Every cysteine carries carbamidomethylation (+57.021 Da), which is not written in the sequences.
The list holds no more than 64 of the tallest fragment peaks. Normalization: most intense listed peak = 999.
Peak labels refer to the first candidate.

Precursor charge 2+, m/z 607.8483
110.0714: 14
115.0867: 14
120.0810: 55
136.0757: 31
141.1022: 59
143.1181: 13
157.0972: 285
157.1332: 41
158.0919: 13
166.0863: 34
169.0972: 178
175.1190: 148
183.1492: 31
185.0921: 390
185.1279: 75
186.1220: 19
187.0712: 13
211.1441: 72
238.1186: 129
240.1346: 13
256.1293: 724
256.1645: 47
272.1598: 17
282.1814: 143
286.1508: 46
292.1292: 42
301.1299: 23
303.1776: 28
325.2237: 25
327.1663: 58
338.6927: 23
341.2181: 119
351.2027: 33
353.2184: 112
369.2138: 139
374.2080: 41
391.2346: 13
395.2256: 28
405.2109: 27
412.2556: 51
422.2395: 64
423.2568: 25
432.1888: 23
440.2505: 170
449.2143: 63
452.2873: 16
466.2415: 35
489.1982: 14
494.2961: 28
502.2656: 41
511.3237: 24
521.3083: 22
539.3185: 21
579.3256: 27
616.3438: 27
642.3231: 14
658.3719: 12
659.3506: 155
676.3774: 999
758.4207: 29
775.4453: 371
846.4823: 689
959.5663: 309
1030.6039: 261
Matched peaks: y1 +R = 175.12, y2 +Q = 303.18, y3 +Y = 466.24, y4 +L = 579.33, y5 +P = 676.38, y5++ = 338.69, y6 +V = 775.45, y7 +A = 846.48, y8 +L = 959.57, y9 +A = 1030.60, b2 +SP = 185.09, b3 +A = 256.13, b4 +L = 369.21, b5 +A = 440.25, b6 +V = 539.32, y1-NH3 = 158.09, y2-NH3 = 286.15, y3-NH3 = 449.21, y5-NH3 = 659.35, y6-NH3 = 758.42, b3-H2O = 238.12, b4-H2O = 351.20, b5-H2O = 422.24, b6-H2O = 521.31, a2 = 157.10, a4 = 341.22, a5 = 412.26, a6 = 511.32, PA-CO internal = 141.10, AL-CO internal = 157.13, PA internal = 169.10, PL-CO internal = 183.15, AL internal = 185.13, PL internal = 211.14, ALA internal = 256.16, PAL internal = 282.18, YQ internal = 292.13, PALA internal = 353.22, PLY internal = 374.21, LYQ internal = 405.21, PALAV internal = 452.29, PLYQ internal = 502.27, Imm-Y = 136.08
Top hit: SPALAVPLYQR [0.99]
Calculated mass: 1213.6819 Da; Bond coverage: 9 of 10; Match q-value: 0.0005; Order taken from the database: S1-P2

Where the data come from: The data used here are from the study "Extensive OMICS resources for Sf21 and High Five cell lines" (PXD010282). Organisms in this study: Spodoptera frugiperda and Trichoplusia ni. Experimental condition: strain: Sf21; material: cells; extract: tryptic peptides, high pH reversed-phase prefractionated; method: MaxQuant Andromeda peak list, HCD FTMS. Proteolysis: trypsin. Multiply charged fragments may be listed at their singly charged m/z, since the data were charge-deconvoluted.